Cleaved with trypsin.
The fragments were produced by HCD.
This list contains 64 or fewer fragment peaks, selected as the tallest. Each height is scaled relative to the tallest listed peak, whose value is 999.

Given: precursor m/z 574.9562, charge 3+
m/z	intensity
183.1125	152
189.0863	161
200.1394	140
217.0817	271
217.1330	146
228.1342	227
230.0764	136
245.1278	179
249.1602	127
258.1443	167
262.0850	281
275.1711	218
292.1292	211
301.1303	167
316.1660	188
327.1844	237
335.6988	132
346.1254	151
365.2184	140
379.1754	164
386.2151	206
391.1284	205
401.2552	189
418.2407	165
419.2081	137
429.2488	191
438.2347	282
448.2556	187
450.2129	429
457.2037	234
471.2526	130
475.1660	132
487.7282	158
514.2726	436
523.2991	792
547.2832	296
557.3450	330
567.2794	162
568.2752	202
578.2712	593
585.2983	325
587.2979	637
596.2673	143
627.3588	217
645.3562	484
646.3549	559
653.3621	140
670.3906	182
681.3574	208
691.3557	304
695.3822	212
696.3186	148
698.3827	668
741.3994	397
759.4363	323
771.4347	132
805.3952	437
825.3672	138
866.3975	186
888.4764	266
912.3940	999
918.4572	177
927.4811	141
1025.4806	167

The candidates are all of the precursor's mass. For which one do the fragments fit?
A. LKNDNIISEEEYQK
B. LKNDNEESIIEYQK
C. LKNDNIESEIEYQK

A, i.e. LKNDNIISEEEYQK. Count the b and y ions that match: 12 for A, 6 for B and 8 for C.

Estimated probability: 99%
What each peak is: 275.1711 is y2, 438.2347 is y3, 567.2794 is y4, 696.3186 is y5, 825.3672 is y6, 912.3940 is y7, 1025.4806 is y8, 805.3952 is y13++, 471.2526 is b4, 585.2983 is b5, 698.3827 is b6, 514.2726 is b9++, 258.1443 is y2-NH3, 568.2752 is b5-NH3, 681.3574 is b6-NH3, 670.3906 is a6, 346.1254 is int(SEE), 457.2037 is int(NDNI), 475.1660 is int(SEEE)
Likely interfering peptide: M[+15.9949]NELVEAATR [z=2] - 262.0850 is b2, 391.1284 is b3, 418.2407 is y4, 547.2832 is y5, 646.3549 is y6, 759.4363 is y7, 888.4764 is y8